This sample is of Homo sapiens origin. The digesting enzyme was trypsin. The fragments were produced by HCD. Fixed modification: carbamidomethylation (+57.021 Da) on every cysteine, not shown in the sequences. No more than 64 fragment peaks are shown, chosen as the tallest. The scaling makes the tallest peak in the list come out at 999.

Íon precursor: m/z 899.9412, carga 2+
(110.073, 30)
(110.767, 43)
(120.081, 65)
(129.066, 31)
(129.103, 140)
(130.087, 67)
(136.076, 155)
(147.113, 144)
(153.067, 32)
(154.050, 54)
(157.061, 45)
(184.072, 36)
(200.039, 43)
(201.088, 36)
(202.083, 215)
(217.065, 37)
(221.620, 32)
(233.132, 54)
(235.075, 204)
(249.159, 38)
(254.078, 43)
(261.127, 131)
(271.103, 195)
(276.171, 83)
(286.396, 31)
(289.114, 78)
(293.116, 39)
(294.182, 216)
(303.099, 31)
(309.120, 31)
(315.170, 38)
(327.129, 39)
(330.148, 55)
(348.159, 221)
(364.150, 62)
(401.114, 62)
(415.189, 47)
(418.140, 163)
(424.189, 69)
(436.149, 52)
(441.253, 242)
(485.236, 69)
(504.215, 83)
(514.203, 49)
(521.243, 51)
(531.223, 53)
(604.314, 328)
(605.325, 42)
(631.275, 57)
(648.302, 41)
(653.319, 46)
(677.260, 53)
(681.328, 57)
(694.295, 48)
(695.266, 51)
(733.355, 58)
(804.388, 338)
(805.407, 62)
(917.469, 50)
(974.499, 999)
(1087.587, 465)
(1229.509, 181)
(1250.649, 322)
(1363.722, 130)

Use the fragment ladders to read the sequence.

The precursor has m/z 899.9412 and charge 2+, which gives a neutral mass of 1797.868 Da.

y ladder (C-terminus first), start = water + proton (19.018):
y1 147.113: +128.095 = K
y2 294.182: +147.069 = F
y3 441.253: +147.071 = F
y4 604.314: +163.061 = Y
y5 733.355: +129.041 = E
y6 804.388: +71.033 = A
y7 917.469: +113.081 = L/I
y8 974.499: +57.030 = G
y9 1087.587: +113.088 = L/I
y10 1250.649: +163.062 = Y
y11 1363.722: +113.073 = L/I
From the final y ion to the full peptide (MH+): 435.15 = a gap that this step does not resolve

Series: b; read from: N-terminus; start: a proton (1.007):
b2 202.083: +201.076 = a mass that would fit N + S
b3 289.114: +87.031 = S
b4 436.149: +147.035 = M(+15.99)

These singly charged ions give only part of the sequence: <201.076>SM(+15.99)LYLGLAEYFFK. Read L as L or I.

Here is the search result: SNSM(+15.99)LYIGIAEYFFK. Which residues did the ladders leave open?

The gap of 201.076 is SN, calculated 201.075.
The whole peptide comes to 1797.865 Da, against 1797.868 measured.

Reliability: 0.99
Fragment ions:
m/z 120.081: imm. F
m/z 129.103: y1-H2O
m/z 130.087: y1-NH3
m/z 136.076: imm. Y
m/z 147.113: y1
m/z 184.072: b2-H2O
m/z 201.088: AE internal
m/z 202.083: b2
m/z 217.065: SM(+15.99)-H2O internal
m/z 233.132: M(+15.99)L-CO internal
m/z 235.075: SM(+15.99) internal
m/z 261.127: M(+15.99)L internal
m/z 271.103: b3-H2O
m/z 276.171: y2-H2O
m/z 289.114: b3
m/z 293.116: EY internal
m/z 294.182: y2
m/z 330.148: SM(+15.99)L-H2O internal
m/z 348.159: SM(+15.99)L internal
m/z 364.150: AEY internal
m/z 418.140: b4-H2O
m/z 424.189: M(+15.99)LY internal
m/z 436.149: b4
m/z 441.253: y3
m/z 485.236: b5-CH4SO
m/z 531.223: b5-H2O
m/z 604.314: y4
m/z 648.302: b6-CH4SO
m/z 694.295: b6-H2O
m/z 695.266: b6-NH3
m/z 733.355: y5
m/z 804.388: y6
m/z 917.469: y7
m/z 974.499: y8
m/z 1087.587: y9
m/z 1250.649: y10
m/z 1363.722: y11